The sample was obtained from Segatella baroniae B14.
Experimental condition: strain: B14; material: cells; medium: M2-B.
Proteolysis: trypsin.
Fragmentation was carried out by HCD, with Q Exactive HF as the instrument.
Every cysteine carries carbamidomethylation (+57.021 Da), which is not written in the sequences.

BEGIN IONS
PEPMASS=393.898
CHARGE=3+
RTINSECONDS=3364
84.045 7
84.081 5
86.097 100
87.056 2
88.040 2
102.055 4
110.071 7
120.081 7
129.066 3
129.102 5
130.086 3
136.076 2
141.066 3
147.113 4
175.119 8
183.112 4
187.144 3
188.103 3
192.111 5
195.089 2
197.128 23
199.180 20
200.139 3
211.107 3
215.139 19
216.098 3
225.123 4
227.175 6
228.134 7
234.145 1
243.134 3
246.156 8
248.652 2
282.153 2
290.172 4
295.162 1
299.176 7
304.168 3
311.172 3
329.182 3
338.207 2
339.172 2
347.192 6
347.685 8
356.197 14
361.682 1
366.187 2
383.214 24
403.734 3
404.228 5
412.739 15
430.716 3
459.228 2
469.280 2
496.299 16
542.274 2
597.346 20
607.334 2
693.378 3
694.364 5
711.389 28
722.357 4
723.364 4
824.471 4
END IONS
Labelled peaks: 86.097 (imm. L/I); 711.389 (y6); 383.214 (y3); 199.180 (int LL-28); 597.346 (y5); 215.139 (a2); 496.299 (y4); 412.739 (y7^2); 356.197 (y6^2); 246.156 (y2); 347.685 (y6-17^2); 175.119 (y1); 299.176 (y5^2); 110.071 (imm. H); 228.134 (int LN); 84.045 (imm. E-18); 227.175 (int LL); 347.192 (y6-18^2); 404.228 (y7-17^2); 694.364 (y6-17); 192.111 (y3^2); 290.172 (y5-18^2); 824.471 (y7); 225.123 (b2-18); 102.055 (a1); 216.098 (int NT); 311.172 (int LNT-18); 188.103 (int NT-28); 403.734 (y7-18^2); 329.182 (int LNT); 693.378 (y6-18); 200.139 (int LN-28); 243.134 (b2); 469.280 (y8^2); 366.187 (y3-17); 248.652 (y4^2); 338.207 (b3-18); 87.056 (imm. N)
Match: ELLLNTLHAR (99%)
PTMs: none
Matched intensity: 80%
Bonds covered: 8 of 9
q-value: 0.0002
Organism: Segatella baroniae